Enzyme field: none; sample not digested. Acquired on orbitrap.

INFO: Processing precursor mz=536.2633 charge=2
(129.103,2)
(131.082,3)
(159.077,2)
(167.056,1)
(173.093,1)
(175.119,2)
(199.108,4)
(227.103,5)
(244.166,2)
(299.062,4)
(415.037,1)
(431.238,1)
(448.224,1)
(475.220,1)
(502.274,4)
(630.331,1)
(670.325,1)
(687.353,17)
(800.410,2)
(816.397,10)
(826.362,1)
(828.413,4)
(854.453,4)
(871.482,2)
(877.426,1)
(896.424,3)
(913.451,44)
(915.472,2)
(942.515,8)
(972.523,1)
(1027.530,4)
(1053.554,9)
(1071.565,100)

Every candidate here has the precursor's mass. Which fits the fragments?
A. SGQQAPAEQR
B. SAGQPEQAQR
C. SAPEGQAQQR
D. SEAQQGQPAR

C, that is, SAPEGQAQQR. b and y ion matches: 1 for A, 4 for B, 8 for C and 2 for D.

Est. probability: 0.99
What each peak is: 131.082 -> a2 | 159.077 -> b2 | 175.119 -> y1 | 431.238 -> y3 | 448.224 -> y8-H2O 2+ | 502.274 -> y4 | 630.331 -> y5 | 670.325 -> y6-NH3 | 687.353 -> y6 | 816.397 -> y7 | 896.424 -> y8-NH3 | 913.451 -> y8